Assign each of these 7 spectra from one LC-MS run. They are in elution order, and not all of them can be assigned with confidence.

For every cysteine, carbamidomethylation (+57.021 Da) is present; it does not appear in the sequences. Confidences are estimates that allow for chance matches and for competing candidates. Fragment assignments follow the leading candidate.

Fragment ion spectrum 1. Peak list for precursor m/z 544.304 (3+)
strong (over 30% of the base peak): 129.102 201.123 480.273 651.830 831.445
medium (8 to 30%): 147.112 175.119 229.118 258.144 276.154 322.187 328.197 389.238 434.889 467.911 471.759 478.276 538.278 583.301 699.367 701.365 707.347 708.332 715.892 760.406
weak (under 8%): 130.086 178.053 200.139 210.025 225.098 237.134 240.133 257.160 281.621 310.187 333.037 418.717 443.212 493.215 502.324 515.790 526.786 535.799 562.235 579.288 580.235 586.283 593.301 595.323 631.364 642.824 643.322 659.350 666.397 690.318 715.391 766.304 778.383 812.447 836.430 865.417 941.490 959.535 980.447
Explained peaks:
147.112: y1
760.406: y6
831.445: y7
715.391: y12++
200.139: b2
699.367: b6
129.102: y1-H2O
130.086: y1-NH3
715.892: y12++ 13C
Call: KALEQEVAQLEKDK as its M+2 isotope, probability 60%
Measured neutral mass: 1629.890 Da (M+2 peak)

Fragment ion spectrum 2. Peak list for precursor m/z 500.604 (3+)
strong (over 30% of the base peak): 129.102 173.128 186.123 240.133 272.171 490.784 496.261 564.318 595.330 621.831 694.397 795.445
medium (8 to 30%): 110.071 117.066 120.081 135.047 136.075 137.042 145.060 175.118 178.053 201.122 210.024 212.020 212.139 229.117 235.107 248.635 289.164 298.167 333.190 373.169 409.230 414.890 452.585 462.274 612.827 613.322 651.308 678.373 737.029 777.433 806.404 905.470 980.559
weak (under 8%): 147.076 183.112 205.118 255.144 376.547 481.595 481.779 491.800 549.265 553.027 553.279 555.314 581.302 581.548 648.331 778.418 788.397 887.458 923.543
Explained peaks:
175.118: y1
272.171: y2
409.230: y3
205.118: y3++
496.261: y4
248.635: y4++
595.330: y5
298.167: y5++
694.397: y6
795.445: y7
923.543: y8
462.274: y8++
980.559: y9
490.784: y9++
564.318: y10++
621.831: y11++
414.890: y11+++
678.373: y12++
452.585: y12+++
481.595: y13+++
145.060: b2
373.169: b4
806.404: b8
905.470: b9
255.144: y2-NH3
289.164: y5-H2O++
777.433: y7-H2O
778.418: y7-NH3
481.779: y9-H2O++
555.314: y10-H2O++
612.827: y11-H2O++
613.322: y11-NH3++
240.133: b3-H2O
788.397: b8-H2O
887.458: b9-H2O
117.066: a2
173.128: internal SI-CO
183.112: internal SI-H2O
186.123: internal GK
201.122: internal SI
229.117: internal ID
333.190: internal FGK
110.071: immonium H
120.081: immonium F
Call: GSIDFGKTVVSHPR, probability 99%
Share of listed intensity explained: 78%
Measured neutral mass: 1498.790 Da

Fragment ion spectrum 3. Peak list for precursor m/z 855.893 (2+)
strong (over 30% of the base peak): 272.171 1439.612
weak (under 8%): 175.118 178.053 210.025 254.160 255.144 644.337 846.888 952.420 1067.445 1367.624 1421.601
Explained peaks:
175.118: y1
272.171: y2
644.337: y6
952.420: b9
1067.445: b10
1439.612: b14
254.160: y2-H2O
255.144: y2-NH3
1421.601: b14-H2O
846.888: p-H2O++
Call: ELAETIASDDGTVDPR with a sodium ion in place of a proton (+21.982 Da); the site is not settled, probability 40%
Measured neutral mass: 1709.771 Da

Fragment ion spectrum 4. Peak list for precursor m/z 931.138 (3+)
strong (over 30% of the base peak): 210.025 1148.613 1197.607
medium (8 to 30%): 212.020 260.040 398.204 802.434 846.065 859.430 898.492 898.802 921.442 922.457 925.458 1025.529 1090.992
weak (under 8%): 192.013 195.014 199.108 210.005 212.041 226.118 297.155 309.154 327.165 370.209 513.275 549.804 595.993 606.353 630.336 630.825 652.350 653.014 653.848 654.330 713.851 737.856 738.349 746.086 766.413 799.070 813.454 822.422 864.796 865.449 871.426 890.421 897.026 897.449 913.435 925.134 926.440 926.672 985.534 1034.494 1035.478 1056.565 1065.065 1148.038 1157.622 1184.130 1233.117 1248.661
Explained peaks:
813.454: y8
871.426: y17++
1197.607: y24++
1233.117: y25++
822.422: y25+++
897.449: y27+++
199.108: b2
327.165: b3
398.204: b4
985.534: y20-H3PO4++
1025.529: y20-H2O++
1148.613: y24-H3PO4++
1184.130: y25-H3PO4++
309.154: b3-H2O
370.209: a4
898.492: p-H3PO4+++
925.134: p-H2O+++
925.458: p-NH3+++
297.155: internal PQA
Call: TPQAPASANLVGPRSAHAT(ph)APVNIAGSR, probability 20%; else TPQAPASANLVGPRS(ph)AHATAPVNIAGSR, probability 20%
Same sequence; the site is what is uncertain.
Measured neutral mass: 2790.392 Da

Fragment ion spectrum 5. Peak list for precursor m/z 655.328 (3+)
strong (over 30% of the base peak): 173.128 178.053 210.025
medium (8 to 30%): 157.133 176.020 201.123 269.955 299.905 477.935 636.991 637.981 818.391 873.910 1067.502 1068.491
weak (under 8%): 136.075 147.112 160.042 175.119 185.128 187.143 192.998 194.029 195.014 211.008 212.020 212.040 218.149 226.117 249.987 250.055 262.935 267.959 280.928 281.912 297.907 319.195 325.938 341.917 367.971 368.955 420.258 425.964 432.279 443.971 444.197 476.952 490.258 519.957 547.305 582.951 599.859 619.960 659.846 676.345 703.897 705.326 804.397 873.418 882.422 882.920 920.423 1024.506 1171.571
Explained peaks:
147.112: y1
218.149: y2
319.195: y3
432.279: y4
547.305: y5
676.345: y6
818.391: y14++
882.422: y15++
201.123: b2
873.910: b15++
873.418: y15-H2O++
173.128: a2
882.920: y15++ 13C
Call: SLQCENLKDTVEN(deam)LTAK, probability 98%
Share of listed intensity explained: 19%
Measured neutral mass: 1962.962 Da

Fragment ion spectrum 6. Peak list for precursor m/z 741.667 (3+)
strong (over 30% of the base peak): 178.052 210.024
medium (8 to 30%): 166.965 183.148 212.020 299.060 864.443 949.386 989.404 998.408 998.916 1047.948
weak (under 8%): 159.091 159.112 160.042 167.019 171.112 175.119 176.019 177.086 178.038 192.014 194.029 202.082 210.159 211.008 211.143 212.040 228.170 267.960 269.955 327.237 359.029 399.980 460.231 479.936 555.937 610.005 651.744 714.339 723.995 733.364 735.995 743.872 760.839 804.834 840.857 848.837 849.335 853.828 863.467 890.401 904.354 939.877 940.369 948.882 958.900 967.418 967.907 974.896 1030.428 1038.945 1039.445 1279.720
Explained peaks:
177.086: y2
848.837: y14++
948.882: y16++
998.408: y17++
1047.948: y18++
228.170: b2
327.237: b3
967.418: b16++
651.744: y11-NH3++
904.354: y15-H2O++
939.877: y16-H2O++
940.369: y16-NH3++
989.404: y17-H2O++
1038.945: y18-H2O++
1039.445: y18-NH3++
210.159: b2-H2O
211.143: b2-NH3
958.900: b16-NH3++
735.995: p-NH3+++
849.335: y14++ 13C
949.386: y16++ 13C
998.916: y17++ 13C
Call: KVVAEVYDQERFDNSDLSA + a calcium ion in place of two protons (+37.947 Da) (site open), probability 40%
Measured neutral mass: 2221.979 Da

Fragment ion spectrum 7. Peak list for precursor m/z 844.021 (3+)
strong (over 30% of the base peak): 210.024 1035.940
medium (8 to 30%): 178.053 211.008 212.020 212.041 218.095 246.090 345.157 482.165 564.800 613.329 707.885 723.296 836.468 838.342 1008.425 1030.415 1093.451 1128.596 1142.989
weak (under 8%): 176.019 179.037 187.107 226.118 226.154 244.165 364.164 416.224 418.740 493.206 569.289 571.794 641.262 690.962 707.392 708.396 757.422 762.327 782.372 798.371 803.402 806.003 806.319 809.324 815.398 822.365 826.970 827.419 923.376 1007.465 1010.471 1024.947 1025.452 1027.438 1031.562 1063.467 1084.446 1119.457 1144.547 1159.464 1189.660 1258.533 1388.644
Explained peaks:
364.164: y3
493.206: y4
723.296: y6
822.365: y7
1008.425: y9
1159.464: y10
809.324: y14++
923.376: y16++
1035.940: y18++
1093.451: y19++
1142.989: y20++
762.327: y20+++
806.003: y21+++
246.090: b2
345.157: b3
1258.533: b11
187.107: y2-NH3
1027.438: y18-NH3++
1084.446: y19-H2O++
1010.471: b9-H2O
218.095: a2
838.342: p-NH3+++
569.289: internal PKDID
Call: NMVDPKDIDDDLEGEVTEECGK plus a sodium ion in place of a proton (+21.982 Da), site not determined, probability 90%
Measured neutral mass: 2529.041 Da

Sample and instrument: The study covers Homo sapiens and Mus musculus. Enzyme used for proteolysis: trypsin. Run on Q Exactive.